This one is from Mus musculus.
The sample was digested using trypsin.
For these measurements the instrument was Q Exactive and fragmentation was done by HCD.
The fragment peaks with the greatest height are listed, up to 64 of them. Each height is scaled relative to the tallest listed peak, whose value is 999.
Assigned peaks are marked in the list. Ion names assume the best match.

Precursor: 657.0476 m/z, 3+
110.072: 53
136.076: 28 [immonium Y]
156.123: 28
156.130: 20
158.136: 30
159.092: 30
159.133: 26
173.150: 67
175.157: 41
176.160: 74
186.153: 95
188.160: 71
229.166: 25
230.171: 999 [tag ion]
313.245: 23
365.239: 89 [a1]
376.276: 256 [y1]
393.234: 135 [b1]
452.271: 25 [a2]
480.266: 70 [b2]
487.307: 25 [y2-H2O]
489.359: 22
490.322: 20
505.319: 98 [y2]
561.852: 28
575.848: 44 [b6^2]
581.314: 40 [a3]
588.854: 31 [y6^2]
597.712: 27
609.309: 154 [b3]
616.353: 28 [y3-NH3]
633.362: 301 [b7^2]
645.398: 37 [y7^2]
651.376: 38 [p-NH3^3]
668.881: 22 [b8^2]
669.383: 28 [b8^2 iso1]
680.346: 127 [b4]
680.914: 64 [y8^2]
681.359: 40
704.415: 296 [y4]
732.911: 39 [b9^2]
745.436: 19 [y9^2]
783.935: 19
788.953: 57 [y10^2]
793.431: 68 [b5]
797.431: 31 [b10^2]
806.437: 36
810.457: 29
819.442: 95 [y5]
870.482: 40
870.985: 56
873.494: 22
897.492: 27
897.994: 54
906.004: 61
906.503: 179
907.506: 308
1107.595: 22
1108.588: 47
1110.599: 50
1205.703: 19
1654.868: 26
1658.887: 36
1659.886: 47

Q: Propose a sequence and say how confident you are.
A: [+229.1629]-YSEALK[+229.1629]DAQEK[+229.1629]
Est. probability: 99%

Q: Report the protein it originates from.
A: Tropomyosin alpha-3 chain (Tpm3, P21107), residues 61 to 71 (other genes whose proteins hold it: 1).